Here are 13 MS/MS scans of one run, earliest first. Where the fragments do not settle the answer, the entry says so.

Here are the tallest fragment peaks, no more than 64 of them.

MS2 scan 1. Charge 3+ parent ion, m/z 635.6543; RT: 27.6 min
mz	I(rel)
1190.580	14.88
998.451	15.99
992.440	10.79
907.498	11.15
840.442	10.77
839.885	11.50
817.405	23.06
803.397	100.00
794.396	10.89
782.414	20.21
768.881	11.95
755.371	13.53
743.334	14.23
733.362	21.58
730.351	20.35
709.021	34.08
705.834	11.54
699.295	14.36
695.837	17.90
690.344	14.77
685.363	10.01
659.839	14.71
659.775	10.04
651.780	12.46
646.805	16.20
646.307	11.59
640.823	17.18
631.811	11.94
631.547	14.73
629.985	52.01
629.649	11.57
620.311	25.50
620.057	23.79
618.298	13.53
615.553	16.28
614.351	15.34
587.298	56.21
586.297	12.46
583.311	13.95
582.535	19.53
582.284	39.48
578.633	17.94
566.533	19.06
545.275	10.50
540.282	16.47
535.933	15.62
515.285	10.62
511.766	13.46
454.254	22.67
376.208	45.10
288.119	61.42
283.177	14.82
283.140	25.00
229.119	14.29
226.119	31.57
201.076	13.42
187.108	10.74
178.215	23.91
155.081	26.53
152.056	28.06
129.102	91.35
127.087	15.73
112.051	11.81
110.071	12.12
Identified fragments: no ion series assigned
Hits: no peptide assigned
Neutral mass: 1903.941 Da

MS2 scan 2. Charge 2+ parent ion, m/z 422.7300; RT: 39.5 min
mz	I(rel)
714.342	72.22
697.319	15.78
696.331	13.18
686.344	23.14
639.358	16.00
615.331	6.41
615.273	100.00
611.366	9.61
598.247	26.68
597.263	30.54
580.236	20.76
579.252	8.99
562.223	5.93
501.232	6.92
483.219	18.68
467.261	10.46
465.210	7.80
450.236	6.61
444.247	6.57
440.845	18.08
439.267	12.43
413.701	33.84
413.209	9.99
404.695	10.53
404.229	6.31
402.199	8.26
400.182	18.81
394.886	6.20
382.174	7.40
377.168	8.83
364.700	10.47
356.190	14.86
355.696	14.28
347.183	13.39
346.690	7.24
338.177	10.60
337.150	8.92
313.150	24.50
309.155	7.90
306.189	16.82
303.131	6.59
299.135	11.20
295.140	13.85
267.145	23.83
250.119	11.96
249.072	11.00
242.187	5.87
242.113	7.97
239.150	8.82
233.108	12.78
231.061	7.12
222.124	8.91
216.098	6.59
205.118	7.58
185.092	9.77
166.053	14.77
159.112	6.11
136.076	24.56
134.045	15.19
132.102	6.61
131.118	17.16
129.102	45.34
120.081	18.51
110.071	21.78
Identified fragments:
131.12  y1
185.09  b2
295.14  b3-H2O
303.13  SQS internal
313.15  b3
382.17  b4-H2O
400.18  b4
402.20  STNV internal
483.22  b5-H2O
501.23  b5
597.26  b6-H2O
598.25  b6-NH3
615.27  b6
686.34  a7
696.33  b7-H2O
697.32  b7-NH3
714.34  b7
Hits:
1) PSQSTNVL-(-0.98), probability 98%
Chemical formula: C35H61N11O13
Bond coverage: 6 of 7
Protein: Immunoglobulin G-binding protein A (spa, P38507)
Species: Staphylococcus aureus
Neutral mass: 843.445 Da
Order not shown by the fragments: P1-S2

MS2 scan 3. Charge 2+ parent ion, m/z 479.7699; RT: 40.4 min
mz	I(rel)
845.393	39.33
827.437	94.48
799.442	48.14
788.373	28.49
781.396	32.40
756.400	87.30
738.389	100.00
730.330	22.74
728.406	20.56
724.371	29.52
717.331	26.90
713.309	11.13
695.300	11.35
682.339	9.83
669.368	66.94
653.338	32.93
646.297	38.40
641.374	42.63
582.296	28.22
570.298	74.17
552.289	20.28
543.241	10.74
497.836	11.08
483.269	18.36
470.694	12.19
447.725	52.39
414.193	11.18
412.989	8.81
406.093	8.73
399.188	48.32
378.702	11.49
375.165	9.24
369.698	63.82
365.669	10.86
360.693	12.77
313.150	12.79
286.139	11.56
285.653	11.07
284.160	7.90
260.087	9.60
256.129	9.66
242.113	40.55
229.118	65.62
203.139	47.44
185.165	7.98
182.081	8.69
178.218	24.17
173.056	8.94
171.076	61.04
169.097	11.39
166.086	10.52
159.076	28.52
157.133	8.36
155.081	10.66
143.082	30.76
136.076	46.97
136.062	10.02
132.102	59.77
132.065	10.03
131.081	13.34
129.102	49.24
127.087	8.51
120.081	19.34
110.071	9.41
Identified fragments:
132.10  y1
203.14  y2
256.13  PAS internal
285.65  b6++
369.70  b8-H2O++
378.70  b8++
483.27  b5
552.29  b6-H2O
570.30  b6
641.37  a7
669.37  b7
728.41  a8
738.39  b8-H2O
756.40  b8
799.44  a9
827.44  b9
Hits:
1) RPASASVSAL, probability 90%
Chemical formula: C40H71N13O14
Bond coverage: 5 of 9
Neutral mass: 957.525 Da
Order not shown by the fragments: R1-A5

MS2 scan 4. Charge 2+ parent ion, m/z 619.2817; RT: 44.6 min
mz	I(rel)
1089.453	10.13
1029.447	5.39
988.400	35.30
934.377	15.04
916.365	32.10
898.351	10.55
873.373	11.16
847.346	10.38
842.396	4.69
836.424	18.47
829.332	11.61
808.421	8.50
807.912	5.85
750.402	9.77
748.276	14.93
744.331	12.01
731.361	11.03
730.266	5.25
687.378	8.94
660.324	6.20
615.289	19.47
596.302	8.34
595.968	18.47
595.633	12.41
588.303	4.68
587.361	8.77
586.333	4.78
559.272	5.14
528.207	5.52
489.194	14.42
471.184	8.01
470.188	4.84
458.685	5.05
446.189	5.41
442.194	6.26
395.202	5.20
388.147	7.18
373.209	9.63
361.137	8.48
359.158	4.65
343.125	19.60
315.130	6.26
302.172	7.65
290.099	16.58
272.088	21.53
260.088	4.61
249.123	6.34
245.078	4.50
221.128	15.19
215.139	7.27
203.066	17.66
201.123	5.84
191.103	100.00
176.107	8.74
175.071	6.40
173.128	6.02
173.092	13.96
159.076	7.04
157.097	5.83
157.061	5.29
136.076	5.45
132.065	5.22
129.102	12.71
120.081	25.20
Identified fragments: no ion series assigned
Hits: none found
Neutral mass: 1236.549 Da
Several fragments fit a peptide of similar m/z: FTDEEGYGRY (2+), giving b2 249.12, y3 395.20, y5 615.29, y6 744.33, y7 873.37, y8 988.40, y9 1089.45

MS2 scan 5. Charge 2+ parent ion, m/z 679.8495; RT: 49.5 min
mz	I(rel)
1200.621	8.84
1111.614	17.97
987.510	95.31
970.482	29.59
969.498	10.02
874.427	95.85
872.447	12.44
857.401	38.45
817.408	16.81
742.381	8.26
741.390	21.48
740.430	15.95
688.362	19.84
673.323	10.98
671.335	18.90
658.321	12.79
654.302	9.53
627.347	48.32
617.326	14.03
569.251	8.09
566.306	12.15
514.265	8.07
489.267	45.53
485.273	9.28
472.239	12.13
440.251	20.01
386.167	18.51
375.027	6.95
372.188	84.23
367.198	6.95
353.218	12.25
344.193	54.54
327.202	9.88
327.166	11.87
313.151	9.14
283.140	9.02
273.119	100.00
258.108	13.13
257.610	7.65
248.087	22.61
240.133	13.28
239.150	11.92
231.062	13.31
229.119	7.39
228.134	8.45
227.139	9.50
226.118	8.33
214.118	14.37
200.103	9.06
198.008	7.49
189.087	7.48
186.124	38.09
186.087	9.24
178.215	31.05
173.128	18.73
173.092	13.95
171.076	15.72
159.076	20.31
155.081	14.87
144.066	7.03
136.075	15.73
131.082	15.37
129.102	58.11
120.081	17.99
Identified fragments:
131.08  a2
159.08  b2
186.09  AN internal
186.12  NV-CO internal
200.10  AQ internal
214.12  NV internal
228.13  LN internal
231.06  y2-NH3
248.09  y2
258.11  GEA internal
273.12  b3
327.20  NVL internal
344.19  a4
372.19  b4
386.17  GEAQ internal
472.24  y4-NH3
485.27  b5
489.27  y4
617.33  y5
671.34  b7
688.36  y6
817.41  y7
857.40  y8-NH3
874.43  y8
969.50  y9-H2O
970.48  y9-NH3
987.51  y9
1111.61  b11
1200.62  y11
Hits:
1) SANVLGEAQKLND, probability 99%
Chemical formula: C56H95N17O22
Bond coverage: 9 of 12
Protein: Immunoglobulin G-binding protein A (spa, P38507)
Species: Staphylococcus aureus
Neutral mass: 1357.684 Da
Order not shown by the fragments: S1-A2, K10-L11, N12-D13

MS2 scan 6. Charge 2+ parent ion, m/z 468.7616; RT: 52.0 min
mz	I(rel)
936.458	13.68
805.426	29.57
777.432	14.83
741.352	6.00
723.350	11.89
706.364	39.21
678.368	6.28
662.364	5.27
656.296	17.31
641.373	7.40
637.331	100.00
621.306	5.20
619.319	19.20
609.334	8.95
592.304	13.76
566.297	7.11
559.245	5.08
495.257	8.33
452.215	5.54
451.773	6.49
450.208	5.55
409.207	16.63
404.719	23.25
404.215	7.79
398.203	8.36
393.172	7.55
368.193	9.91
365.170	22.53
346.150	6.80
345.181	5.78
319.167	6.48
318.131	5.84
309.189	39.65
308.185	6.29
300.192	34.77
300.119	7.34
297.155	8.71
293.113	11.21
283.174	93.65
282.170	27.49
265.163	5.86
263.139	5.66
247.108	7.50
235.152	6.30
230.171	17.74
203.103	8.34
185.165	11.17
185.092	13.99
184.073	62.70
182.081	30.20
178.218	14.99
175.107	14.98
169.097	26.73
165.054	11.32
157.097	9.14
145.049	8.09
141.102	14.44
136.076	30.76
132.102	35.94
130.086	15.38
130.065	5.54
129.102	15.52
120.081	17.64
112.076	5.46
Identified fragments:
132.10  y1
141.10  a2
169.10  b2
297.16  PAQ internal
300.19  y3
368.19  b4
398.20  PAQT internal
452.22  b5-NH3
495.26  PAQTP internal
566.30  b6
609.33  a7
619.32  b7-H2O
637.33  b7
805.43  b9
Hits:
1) APAQTPAPAL, probability 80%
Neutral mass: 935.509 Da

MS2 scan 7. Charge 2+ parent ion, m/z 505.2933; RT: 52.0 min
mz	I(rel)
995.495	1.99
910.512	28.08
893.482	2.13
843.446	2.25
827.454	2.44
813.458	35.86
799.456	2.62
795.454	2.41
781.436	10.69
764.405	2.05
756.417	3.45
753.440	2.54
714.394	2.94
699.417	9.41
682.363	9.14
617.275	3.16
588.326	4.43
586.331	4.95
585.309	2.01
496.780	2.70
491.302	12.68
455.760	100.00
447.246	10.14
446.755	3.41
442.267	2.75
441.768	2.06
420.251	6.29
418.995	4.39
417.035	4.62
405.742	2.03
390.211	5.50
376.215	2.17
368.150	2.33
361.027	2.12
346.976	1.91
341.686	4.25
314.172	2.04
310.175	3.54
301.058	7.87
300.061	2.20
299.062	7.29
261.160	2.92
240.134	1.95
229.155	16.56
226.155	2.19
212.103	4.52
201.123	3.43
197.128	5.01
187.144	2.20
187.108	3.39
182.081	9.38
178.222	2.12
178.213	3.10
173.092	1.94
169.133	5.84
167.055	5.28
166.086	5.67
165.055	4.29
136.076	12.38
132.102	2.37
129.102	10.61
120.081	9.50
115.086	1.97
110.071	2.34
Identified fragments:
132.10  y1
169.13  a2
197.13  b2
212.10  PN internal
229.16  y2
446.76  y8-H2O++
447.25  y8-NH3++
455.76  y8++
496.78  precursor-NH3++
586.33  y5
682.36  PNLRNS internal
699.42  y6
753.44  a7
764.41  b7-NH3
781.44  b7
795.45  y7-H2O
813.46  y7
893.48  y8-NH3
910.51  y8
Hits:
1) VPNLRNSPL, probability 95%
Chemical formula: C44H76N14O13
Bond coverage: 6 of 8
Protein: Oncoprotein-induced transcript 3 protein (OIT3, Q8WWZ8)
Species: Homo sapiens
Neutral mass: 1008.572 Da
Order not shown by the fragments: R5-S7

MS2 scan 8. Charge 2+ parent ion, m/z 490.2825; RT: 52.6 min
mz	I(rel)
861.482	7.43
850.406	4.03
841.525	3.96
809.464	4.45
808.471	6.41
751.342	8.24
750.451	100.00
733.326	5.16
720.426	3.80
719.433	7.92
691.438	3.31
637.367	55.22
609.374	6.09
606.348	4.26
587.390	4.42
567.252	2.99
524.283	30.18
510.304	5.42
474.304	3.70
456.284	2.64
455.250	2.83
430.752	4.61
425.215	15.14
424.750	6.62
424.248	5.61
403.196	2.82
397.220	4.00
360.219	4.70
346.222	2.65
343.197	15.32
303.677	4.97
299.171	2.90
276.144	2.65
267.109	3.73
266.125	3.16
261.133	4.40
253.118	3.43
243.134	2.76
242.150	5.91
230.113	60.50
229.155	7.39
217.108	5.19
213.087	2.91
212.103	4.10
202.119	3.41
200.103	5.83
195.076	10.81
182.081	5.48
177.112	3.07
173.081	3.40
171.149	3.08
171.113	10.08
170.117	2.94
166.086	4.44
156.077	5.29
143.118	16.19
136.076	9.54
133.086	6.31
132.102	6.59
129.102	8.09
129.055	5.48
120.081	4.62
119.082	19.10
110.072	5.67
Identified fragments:
136.08  Imm-Y
182.08  y1
202.12  a2
212.10  b2-H2O
213.09  b2-NH3
230.11  b2
242.15  QL internal
343.20  b3
425.22  y3
430.75  y7-H2O++
456.28  b4
524.28  y4
637.37  y5
750.45  y6
861.48  y7-NH3
Hits:
1) TQLLVSRY, probability 95%
Chemical formula: C44H74N12O13
Bond coverage: 5 of 7
Protein: Peflin (PEF1, Q9UBV8)
Species: Homo sapiens
Neutral mass: 978.550 Da
Order not shown by the fragments: T1-Q2, S6-R7

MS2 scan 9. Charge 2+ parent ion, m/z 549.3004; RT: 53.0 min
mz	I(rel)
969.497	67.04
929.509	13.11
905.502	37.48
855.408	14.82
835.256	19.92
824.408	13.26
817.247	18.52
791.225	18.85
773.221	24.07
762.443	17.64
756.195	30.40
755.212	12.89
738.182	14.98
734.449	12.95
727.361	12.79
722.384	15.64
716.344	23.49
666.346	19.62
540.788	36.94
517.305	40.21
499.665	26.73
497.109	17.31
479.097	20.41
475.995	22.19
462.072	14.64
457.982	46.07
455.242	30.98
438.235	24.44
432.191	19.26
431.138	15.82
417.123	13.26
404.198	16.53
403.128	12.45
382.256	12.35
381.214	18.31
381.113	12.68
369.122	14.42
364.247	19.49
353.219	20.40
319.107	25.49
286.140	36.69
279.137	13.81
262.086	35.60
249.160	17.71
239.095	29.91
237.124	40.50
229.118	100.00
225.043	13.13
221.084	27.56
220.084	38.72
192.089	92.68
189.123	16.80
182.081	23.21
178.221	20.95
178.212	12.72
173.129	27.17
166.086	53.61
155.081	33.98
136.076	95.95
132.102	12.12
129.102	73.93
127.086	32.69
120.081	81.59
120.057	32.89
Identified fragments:
132.10  y1
189.12  y2
364.25  b3-H2O
382.26  b3
455.24  b7++
540.79  precursor-NH3++
716.34  y6
734.45  a6
762.44  b6
905.50  y8-CH4SO
969.50  y8
Hits:
1) KPRPPWM(+15.99)GL, probability 90%
Chemical formula: C51H80N14O11S
Bond coverage: 5 of 8
Protein: Coagulation factor VIII (F8, P00451)
Species: Homo sapiens
Neutral mass: 1096.586 Da
Order not shown by the fragments: P2-R3, P4-W6

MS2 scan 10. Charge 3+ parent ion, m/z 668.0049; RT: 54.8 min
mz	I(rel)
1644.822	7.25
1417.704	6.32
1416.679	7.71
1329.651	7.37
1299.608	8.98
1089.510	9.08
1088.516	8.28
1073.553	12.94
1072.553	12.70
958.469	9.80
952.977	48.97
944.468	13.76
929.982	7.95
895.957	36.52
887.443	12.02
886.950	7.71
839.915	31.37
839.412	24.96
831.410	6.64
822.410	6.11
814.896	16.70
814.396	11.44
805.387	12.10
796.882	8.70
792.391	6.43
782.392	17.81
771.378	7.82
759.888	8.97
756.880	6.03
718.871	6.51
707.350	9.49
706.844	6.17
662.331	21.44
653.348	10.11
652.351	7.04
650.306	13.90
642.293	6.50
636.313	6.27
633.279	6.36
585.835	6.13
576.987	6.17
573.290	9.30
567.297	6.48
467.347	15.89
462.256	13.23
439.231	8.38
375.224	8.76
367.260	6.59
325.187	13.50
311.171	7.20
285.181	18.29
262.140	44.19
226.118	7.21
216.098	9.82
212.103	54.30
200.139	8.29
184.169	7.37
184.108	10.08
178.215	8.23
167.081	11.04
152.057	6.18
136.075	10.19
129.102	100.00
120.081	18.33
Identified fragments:
120.08  Imm-F
184.11  a2
212.10  b2
216.10  QS internal
262.14  y2
325.19  b3
375.22  y3
439.23  b4
462.26  y4
573.29  y5-NH3
650.31  b11++
653.35  y11++
662.33  precursor-NH3+++
706.84  b12++
707.35  b12++ M+1
782.39  y13++
805.39  b14-H2O++
814.40  b14++
814.90  b14++ M+1
839.41  y14++
839.92  y14++ M+1
886.95  y15-H2O++
887.44  y15-NH3++
895.96  y15++
944.47  y16-NH3++
952.98  y16++
1299.61  b11
1417.70  y12-NH3
Hits:
1) PNLNEEQRNGFIQSLKD, probability 99%
Chemical formula: C85H136N26O30
Bond coverage: 10 of 16
Protein: Immunoglobulin G-binding protein A (spa, P38507)
Species: Staphylococcus aureus
Neutral mass: 2000.993 Da
Order not shown by the fragments: Q7-F11, K16-D17

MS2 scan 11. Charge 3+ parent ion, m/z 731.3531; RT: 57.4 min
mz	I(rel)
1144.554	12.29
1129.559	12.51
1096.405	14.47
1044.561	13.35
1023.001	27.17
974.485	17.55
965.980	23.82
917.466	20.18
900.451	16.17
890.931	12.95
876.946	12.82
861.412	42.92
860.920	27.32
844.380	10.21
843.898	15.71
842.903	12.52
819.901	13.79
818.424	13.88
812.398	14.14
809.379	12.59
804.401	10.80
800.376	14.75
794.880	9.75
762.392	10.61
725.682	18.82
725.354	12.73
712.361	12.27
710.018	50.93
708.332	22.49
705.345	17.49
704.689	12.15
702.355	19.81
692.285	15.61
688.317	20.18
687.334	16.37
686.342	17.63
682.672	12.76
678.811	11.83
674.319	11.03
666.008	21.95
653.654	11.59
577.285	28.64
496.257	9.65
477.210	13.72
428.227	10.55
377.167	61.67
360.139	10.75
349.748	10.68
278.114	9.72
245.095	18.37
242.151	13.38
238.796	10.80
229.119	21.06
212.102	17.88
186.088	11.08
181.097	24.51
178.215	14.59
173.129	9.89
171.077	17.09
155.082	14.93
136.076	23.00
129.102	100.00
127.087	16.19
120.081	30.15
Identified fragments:
120.08  Imm-F
181.10  b2-CH4SO
245.10  b2
360.14  y3-NH3
377.17  y3
577.29  y5
678.81  b12-H2O++
687.33  y6-H2O
688.32  y6-NH3
702.36  y12-NH3++
705.35  y6
708.33  b7-CH4SO
710.02  precursor-CH4SO+++
725.35  precursor-H2O+++
725.68  precursor-NH3+++
794.88  y14-H2O++
818.42  y7
842.90  b15-H2O++
860.92  y15++
917.47  y16++
965.98  y17-NH3++
974.49  y17++
1023.00  y18++
Hits:
1) M(+15.99)PNLNADQRNGFIQSLKDD, probability 90%
Chemical formula: C91H146N28O33S
Bond coverage: 8 of 18
Protein: Immunoglobulin G-binding protein A (spa, P38507)
Species: Staphylococcus aureus
Neutral mass: 2191.037 Da
Order not shown by the fragments: N5-F12, S15-L16, K17-D19

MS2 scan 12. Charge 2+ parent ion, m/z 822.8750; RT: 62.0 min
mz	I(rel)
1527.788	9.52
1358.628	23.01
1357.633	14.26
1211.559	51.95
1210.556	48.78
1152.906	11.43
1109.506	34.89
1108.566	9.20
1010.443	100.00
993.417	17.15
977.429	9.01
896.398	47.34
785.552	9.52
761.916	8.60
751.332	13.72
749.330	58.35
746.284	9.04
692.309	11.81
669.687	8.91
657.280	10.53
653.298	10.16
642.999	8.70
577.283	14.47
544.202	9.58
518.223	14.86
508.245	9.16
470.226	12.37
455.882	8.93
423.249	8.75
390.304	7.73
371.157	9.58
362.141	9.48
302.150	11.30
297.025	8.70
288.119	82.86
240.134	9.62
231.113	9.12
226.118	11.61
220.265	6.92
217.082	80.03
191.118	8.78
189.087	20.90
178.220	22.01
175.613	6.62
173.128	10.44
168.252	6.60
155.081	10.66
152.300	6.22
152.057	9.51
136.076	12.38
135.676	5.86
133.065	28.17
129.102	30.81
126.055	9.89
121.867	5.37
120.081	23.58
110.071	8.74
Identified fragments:
120.08  Imm-F
129.10  y1-H2O
189.09  a2
217.08  b2
288.12  b3
518.22  b5-H2O
577.28  y5
692.31  y6
749.33  y7
993.42  y9-NH3
1010.44  y9
1109.51  y10
1210.56  y11
1211.56  y11 M+1
1357.63  y12
1358.63  y12 M+1
Hits:
1) SEAFTVNFGDTEEAK, probability 99%
Chemical formula: C71H105N17O28
Bond coverage: 8 of 14
Protein: Alpha-1-antitrypsin (SERPINA1, P01009)
Species: Homo sapiens
Neutral mass: 1643.735 Da
Order not shown by the fragments: S1-E2, N7-F8, T11-K15

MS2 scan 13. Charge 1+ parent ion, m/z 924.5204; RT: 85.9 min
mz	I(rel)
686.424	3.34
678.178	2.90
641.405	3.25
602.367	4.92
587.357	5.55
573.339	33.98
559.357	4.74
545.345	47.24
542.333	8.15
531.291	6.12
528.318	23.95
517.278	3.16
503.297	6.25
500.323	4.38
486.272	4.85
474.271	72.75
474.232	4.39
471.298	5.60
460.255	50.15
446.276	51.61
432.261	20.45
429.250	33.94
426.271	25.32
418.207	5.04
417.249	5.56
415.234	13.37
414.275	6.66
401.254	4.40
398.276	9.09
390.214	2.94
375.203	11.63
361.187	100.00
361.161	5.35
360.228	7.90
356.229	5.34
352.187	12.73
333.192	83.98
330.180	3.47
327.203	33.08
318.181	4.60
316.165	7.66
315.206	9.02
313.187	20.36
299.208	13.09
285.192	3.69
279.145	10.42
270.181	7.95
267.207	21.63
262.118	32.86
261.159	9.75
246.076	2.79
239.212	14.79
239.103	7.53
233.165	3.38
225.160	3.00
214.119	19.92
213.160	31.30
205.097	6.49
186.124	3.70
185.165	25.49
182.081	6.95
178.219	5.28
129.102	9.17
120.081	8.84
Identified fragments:
120.08  Imm-F
182.08  y1
185.17  a2
213.16  b2
214.12  GGV internal
239.10  y2
262.12  FGG internal
270.18  GVI internal
318.18  IFG internal
327.20  GGVI internal
352.19  y3
360.23  b3
361.19  FGGV internal
375.20  IFGG internal
417.25  b4
446.28  a5
474.27  b5
545.35  a6
573.34  b6
686.42  b7
Hits:
1) VIFGGVIGY, probability 95%
Chemical formula: C46H69N9O11
Bond coverage: 7 of 8
Protein: Dolichyl-diphosphooligosaccharide--protein glycosyltransferase subunit STT3B (STT3B, Q8TCJ2)
Species: Homo sapiens
Neutral mass: 923.513 Da
Order not shown by the fragments: V1-I2

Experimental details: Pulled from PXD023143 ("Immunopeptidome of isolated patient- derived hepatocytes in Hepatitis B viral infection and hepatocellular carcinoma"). The biological source of the sample is Homo sapiens. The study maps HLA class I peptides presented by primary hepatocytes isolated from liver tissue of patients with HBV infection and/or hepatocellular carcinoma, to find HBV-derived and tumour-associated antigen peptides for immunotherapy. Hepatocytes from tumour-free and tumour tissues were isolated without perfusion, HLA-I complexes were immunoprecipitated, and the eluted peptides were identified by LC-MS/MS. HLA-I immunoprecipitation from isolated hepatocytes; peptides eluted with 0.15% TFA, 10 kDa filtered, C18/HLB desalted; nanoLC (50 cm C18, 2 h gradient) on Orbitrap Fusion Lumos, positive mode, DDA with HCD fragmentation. No protease was used to prepare these peptides. For these measurements the instrument was Orbitrap Fusion Lumos and fragmentation was done by HCD.